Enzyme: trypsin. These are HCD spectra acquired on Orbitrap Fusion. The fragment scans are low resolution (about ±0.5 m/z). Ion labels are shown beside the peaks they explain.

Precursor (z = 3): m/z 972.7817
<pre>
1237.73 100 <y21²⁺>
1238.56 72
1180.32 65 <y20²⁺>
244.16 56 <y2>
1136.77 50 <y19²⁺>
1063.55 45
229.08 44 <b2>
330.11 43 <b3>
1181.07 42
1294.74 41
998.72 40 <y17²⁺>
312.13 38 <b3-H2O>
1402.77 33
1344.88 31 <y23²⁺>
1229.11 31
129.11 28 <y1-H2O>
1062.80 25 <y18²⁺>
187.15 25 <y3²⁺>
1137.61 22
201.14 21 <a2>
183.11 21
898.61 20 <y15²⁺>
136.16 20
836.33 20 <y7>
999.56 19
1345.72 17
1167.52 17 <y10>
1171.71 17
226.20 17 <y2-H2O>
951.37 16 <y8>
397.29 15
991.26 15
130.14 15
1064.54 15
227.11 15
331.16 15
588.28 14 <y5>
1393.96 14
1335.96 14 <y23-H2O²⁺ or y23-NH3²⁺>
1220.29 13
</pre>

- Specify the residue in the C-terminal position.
  K = lysine.

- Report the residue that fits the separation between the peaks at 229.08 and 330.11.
  The difference is 101.03, which corresponds to threonine (T), residue mass 101.05.

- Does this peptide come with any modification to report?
  No, there is none to report.

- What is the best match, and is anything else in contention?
  1) LDTLDSFESIREPMDCLDTFTNEPK, 99%

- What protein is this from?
  MGC80522 protein (zc3h7b.L, Q6DCZ5), residues 327 to 351.

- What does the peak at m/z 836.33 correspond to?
  m/z 836.33 is assigned as y7, that is, the last 7 residues (TFTNEPK), charge 1+.

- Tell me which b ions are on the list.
  b2 and b3.

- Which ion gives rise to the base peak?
  m/z 1237.73 is due to y21²⁺, that is, the last 21 residues (DSFESIREPMDCLDTFTNEPK), charge 2+.